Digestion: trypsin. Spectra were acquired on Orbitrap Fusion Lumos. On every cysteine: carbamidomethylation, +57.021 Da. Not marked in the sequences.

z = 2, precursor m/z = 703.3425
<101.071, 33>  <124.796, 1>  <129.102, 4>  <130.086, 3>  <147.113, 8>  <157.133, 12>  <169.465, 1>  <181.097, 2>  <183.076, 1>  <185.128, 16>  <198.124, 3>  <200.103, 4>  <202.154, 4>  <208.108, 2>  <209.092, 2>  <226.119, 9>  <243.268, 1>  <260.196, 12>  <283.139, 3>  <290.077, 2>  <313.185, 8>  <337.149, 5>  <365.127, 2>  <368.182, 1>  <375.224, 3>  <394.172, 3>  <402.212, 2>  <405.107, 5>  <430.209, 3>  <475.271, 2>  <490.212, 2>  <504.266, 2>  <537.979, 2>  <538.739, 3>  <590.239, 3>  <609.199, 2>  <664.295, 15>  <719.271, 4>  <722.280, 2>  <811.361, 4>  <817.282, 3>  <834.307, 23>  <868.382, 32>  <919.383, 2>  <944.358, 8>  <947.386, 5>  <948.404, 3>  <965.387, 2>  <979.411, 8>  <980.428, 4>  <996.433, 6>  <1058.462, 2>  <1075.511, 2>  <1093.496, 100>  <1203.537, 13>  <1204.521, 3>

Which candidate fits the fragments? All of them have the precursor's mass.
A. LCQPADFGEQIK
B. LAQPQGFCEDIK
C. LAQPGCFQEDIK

Choice B, LAQPQGFCEDIK.

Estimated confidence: 99%
Ion assignments: y1 at 147.113, y2 at 260.196, y3 at 375.224, y4 at 504.266, y5 at 664.295, y6 at 811.361, y7 at 868.382, y8 at 996.433, y9 at 1093.496, b2 at 185.128, b3 at 313.185, y1-H2O at 129.102, y1-NH3 at 130.086, y8-NH3 at 979.411, y8-NH3 2+ at 490.212, y9-NH3 2+ at 538.739, y10-H2O at 1203.537, y10-NH3 at 1204.521, a2 at 157.133, internal QP-CO at 198.124, internal AQ at 200.103, internal QP at 226.119, internal PQG at 283.139, internal GFC at 365.127, internal CED at 405.107, internal PQGF at 430.209, internal PQGFC at 590.239, imm. Q at 101.071